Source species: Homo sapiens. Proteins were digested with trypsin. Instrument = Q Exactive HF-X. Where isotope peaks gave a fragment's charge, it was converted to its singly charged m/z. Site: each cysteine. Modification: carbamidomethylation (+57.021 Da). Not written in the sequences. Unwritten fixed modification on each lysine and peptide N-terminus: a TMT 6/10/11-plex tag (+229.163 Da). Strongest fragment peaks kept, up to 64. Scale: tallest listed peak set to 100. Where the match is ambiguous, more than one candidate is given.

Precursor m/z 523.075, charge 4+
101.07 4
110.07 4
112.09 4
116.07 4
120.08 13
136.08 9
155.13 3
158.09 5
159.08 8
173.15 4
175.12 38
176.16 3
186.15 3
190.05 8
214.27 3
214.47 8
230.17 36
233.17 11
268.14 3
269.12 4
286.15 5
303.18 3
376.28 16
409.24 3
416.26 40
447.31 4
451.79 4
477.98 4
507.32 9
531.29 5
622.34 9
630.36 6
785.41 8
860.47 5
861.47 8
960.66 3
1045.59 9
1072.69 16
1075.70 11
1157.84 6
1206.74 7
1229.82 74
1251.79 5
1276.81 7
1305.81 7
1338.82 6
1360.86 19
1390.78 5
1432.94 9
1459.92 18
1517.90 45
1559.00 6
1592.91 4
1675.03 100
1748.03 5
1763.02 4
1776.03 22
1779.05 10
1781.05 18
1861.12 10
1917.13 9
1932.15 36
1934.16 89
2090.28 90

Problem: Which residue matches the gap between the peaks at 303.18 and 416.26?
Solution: That is a gap of 113.08, so it matches leucine or isoleucine (L/I) (residue mass 113.08).

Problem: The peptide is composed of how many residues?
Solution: Its length is 12 residues.

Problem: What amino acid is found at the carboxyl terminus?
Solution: Arginine (R)

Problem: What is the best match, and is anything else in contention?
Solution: LKGKDMVVDIQR (confidence 99%)

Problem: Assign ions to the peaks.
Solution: 101.07 -> immonium Q; 112.09 -> immonium R-NH3; 158.09 -> y1-NH3; 175.12 -> y1; 230.17 -> intact tag; 286.15 -> y2-NH3; 303.18 -> y2; 416.26 -> y3; 531.29 -> y4; 630.36 -> y5; 860.47 -> y7; 1229.82 -> b5; 1360.86 -> b6; 1459.92 -> b7; 1559.00 -> b8